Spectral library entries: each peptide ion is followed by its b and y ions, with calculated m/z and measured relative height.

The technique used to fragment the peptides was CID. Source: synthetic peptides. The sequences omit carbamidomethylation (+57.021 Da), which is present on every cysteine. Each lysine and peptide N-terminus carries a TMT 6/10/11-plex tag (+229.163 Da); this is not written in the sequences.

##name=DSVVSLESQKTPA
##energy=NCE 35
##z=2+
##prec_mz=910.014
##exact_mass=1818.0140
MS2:
816.964 , 100 "b11++"
766.440 , 47 "b10++"
345.197 , 35 "b1"
1474.831 , 25 "y12"
865.490 , 19 "b12++"
860.504 , 17 "y6"
959.525 , 15 "b7"
1189.663 , 14 "y9"
1288.731 , 13 "y10"
830.482 , 12 "b6"
531.298 , 11 "b3"
630.366 , 11 "b4"
989.547 , 9 "y7"
717.398 , 7 "b5"
432.229 , 6 "b2"
645.413 , 6 "y4"
773.472 , 6 "y5"
1102.631 , 6 "y8"
1046.557 , 4 "b8"
1174.615 , 4 "b9"
737.919 , 2 "y12++"
1387.799 , 2 "y11"
1632.921 , 1 "b11"

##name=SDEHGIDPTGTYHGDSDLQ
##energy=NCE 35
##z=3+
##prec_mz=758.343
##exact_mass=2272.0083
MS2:
492.235 , 100 "b7++"
1063.977 , 55 "b18++"
1007.435 , 29 "b17++"
1290.560 , 29 "y12"
983.463 , 18 "b7"
432.229 , 17 "b2"
378.180 , 16 "b5++"
978.914 , 14 "y18++"
645.784 , 13 "y12++"
349.669 , 12 "b4++"
906.405 , 12 "b15++"
561.272 , 11 "b3"
820.381 , 11 "b13++"
434.722 , 9 "b6++"
698.331 , 8 "b4"
921.400 , 7 "y17++"
1405.587 , 5 "y13"
634.268 , 4 "y6"
934.390 , 4 "y8"
868.436 , 3 "b6"
1092.459 , 3 "y10"
260.160 , 2 "y2"
540.762 , 2 "b8++"
619.796 , 2 "b10++"
670.320 , 2 "b11++"
771.327 , 2 "y7"
788.350 , 2 "y15++"
848.892 , 2 "b14++"
949.921 , 2 "b16++"
1035.438 , 2 "y9"
591.285 , 1 "b9++"

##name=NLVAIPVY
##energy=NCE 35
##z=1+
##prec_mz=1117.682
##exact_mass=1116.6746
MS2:
740.487 , 100 "b5"
627.403 , 59 "b4"
556.366 , 22 "b3"
936.608 , 12 "b7"
457.297 , 9 "b2"
344.213 , 3 "b1"
837.540 , 1 "b6"

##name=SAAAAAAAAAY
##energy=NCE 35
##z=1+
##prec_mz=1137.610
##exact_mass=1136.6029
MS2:
885.499 , 100 "b9"
956.536 , 96 "b10"
814.462 , 85 "b8"
743.425 , 62 "b7"
672.388 , 46 "b6"
601.351 , 31 "b5"
530.314 , 19 "b4"
459.276 , 11 "b3"
388.239 , 5 "b2"

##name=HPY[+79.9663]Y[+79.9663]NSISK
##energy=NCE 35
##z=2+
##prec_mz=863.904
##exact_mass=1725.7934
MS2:
367.229 , 100 "b1"
1360.579 , 96 "y8"
1263.526 , 41 "y7"
463.308 , 37 "y2"
1264.500 , 28 "b7"
376.276 , 23 "y1"
663.424 , 14 "y4"
680.793 , 13 "y8++"
464.282 , 9 "b2"
777.467 , 9 "y5"
1064.384 , 9 "b5"
576.392 , 7 "y3"
707.312 , 6 "b3"
632.267 , 4 "y7++"
950.341 , 3 "b4"
1151.416 , 3 "b6"
1351.532 , 3 "b8"
475.674 , 2 "b4++"
1020.496 , 2 "y6"
676.270 , 1 "b8++"